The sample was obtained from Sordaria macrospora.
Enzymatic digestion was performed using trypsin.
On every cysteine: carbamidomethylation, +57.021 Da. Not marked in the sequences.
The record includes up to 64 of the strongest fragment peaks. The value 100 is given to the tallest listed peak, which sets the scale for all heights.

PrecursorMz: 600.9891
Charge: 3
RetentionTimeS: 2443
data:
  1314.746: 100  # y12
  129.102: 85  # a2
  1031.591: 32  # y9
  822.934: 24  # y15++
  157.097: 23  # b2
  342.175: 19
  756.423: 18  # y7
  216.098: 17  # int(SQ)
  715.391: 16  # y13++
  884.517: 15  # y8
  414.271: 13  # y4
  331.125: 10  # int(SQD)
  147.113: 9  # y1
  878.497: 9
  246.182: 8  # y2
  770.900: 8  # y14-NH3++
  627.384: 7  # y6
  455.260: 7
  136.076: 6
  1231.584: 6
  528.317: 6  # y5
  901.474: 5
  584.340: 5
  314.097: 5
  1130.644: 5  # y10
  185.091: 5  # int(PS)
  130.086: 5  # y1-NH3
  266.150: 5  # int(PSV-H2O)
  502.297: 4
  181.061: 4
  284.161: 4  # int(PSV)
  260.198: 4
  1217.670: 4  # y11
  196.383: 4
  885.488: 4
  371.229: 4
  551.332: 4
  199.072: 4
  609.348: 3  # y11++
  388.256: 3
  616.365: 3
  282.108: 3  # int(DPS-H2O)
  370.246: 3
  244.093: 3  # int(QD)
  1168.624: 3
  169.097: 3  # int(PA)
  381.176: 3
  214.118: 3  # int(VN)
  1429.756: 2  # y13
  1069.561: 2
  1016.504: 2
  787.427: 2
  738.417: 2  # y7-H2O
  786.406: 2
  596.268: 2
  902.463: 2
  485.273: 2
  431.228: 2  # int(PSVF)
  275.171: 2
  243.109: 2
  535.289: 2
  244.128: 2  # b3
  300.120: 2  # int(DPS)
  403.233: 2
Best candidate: GVSQDPSVFKEVNPAVK
Confidence: confident
PTMs: none; Elemental formula: C80H129N21O26; Calculated mass: 1799.9418 Da; Share of listed intensity explained: 77%; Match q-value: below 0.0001; Source protein: Septin-type G domain-containing protein (SMACR_00919, A0A8S8ZRU6); Precursor neutral mass: 1799.945 Da; Peptide ends: one end was not made by the enzyme; Stretches of unproven order: G1-V2, P14-A15